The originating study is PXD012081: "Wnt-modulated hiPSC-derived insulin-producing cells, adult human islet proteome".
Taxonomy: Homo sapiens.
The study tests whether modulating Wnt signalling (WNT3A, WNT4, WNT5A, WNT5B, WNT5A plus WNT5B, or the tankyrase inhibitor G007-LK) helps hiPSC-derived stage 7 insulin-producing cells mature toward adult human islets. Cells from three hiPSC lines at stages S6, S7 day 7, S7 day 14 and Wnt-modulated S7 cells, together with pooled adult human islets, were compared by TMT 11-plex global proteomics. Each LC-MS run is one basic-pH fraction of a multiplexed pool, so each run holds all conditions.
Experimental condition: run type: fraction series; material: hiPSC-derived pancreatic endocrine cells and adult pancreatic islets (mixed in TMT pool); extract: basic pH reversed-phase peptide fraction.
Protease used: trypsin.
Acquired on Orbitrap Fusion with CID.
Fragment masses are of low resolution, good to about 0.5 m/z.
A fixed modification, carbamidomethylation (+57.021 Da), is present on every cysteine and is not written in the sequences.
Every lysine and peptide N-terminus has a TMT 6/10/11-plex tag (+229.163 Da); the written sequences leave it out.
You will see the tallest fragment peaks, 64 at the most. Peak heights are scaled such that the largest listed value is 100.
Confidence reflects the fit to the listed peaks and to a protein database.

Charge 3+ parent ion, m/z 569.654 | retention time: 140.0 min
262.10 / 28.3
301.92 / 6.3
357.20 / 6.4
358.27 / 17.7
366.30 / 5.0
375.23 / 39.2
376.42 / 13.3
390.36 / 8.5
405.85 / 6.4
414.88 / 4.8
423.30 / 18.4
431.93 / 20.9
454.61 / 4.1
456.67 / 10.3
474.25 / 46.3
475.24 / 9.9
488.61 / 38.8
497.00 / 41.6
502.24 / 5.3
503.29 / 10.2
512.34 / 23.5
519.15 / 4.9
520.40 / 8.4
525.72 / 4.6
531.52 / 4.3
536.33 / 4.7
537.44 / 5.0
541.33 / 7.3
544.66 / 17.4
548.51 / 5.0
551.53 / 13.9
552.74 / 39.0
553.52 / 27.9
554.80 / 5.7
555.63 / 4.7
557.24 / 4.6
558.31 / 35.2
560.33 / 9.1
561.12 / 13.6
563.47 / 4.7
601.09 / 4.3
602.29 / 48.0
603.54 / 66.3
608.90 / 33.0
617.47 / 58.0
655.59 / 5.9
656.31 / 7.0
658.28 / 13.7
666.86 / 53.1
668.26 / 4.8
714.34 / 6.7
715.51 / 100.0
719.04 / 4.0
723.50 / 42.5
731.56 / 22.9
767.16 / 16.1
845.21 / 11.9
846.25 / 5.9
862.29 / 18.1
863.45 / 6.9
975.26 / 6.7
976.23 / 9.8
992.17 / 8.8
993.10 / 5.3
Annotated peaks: 262.10 is y2, 358.27 is y3-NH3 or b4(2+), 366.30 is y6(2+), 375.23 is y3, 376.42 is y3 isotope, 390.36 is b1, 423.30 is y7(2+), 431.93 is b5(2+), 474.25 is y4, 488.61 is b6(2+), 497.00 is y8(2+), 503.29 is b2, 552.74 is b7(2+), 602.29 is b3, 617.47 is b8(2+), 666.86 is b9(2+), 715.51 is b4, 723.50 is b10(2+), 731.56 is y6, 767.16 is b11(2+), 862.29 is b5, 863.45 is b5 isotope
Proposed peptide: CLVIFNQEVISR
Confidence: 0.99
Formula: C73[13C]4H128N19[15N]O21S | Matched intensity: 61% | Protein match: Paired amphipathic helix protein Sin3a (SIN3A, Q96ST3) | Residues: 486-497 | Taxon: Homo sapiens | Observed mass: 1705.940 Da | Order not fixed by the main ion series: none